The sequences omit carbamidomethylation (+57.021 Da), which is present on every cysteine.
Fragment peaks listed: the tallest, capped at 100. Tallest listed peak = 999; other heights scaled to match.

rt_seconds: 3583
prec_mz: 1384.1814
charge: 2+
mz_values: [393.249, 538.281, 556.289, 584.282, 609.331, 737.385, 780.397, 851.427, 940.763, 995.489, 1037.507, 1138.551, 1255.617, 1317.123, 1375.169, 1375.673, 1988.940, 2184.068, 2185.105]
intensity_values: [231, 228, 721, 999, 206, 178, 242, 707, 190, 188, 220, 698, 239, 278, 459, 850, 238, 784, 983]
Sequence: EIGFHPVGTGPYQFVTWNQTDFVK, probable
PTMs: none; Molecular formula: C131H183N31O36; Monoisotopic mass: 2766.3442 Da; Mass error: +1.5 ppm; Measured neutral mass: 2766.348 Da; Order not fixed by the main ion series: E1-H5, P6-V7, G8-G10, P11-Y12, Q13-V15, T20-D21, F22-K24
Fragment assignments: 393.249 = y3, 609.331 = y5, 737.385 = y6, 851.427 = y7, 1037.507 = y8, 1138.551 = y9, 2184.068 = y19, 584.282 = b5, 780.397 = b7, 995.489 = b10, 1255.617 = b12, 556.289 = a5, 1375.169 = parent-H2O^2, 1375.673 = parent-NH3^2

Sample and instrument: Digestion: trypsin. Recorded with HCD fragmentation (instrument: Q Exactive HF).